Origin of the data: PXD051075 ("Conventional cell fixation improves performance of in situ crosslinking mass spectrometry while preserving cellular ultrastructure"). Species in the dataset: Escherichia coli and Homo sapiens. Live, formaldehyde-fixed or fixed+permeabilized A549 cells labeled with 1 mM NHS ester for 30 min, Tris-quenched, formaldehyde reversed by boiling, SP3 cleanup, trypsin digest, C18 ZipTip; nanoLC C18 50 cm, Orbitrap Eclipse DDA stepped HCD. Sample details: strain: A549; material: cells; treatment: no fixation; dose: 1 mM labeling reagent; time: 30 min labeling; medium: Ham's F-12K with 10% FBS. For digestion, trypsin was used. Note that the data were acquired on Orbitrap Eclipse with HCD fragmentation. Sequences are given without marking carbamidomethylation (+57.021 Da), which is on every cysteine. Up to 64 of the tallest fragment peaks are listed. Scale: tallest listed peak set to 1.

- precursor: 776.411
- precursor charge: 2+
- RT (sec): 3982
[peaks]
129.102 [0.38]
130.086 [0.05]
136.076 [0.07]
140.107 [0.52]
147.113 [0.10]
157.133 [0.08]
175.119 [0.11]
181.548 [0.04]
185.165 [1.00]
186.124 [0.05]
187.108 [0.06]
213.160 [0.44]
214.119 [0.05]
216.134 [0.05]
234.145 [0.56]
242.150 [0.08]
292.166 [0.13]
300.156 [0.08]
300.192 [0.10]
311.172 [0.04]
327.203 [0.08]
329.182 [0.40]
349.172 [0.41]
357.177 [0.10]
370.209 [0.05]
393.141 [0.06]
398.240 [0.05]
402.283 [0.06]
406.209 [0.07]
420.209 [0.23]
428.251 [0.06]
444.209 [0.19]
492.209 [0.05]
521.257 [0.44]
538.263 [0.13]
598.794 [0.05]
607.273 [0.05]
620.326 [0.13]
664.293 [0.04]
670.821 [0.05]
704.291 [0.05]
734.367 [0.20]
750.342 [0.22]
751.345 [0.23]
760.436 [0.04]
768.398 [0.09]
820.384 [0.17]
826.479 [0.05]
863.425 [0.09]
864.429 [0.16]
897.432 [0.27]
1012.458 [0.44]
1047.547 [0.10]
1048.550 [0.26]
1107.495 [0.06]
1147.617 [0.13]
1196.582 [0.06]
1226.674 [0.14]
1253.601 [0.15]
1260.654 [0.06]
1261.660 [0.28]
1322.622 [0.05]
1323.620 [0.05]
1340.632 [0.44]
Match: YKNVK[Propionyl]LPDAYER
Assignment confidence: low
Precursor neutral mass: 1550.807 Da
Explained peaks: imm. Y (136.08), y1 (175.12), b2 (292.17), b3 (406.21), y4 (538.26), y6 (750.34), y7 (863.43), y8 (1047.55), y10 (1260.65)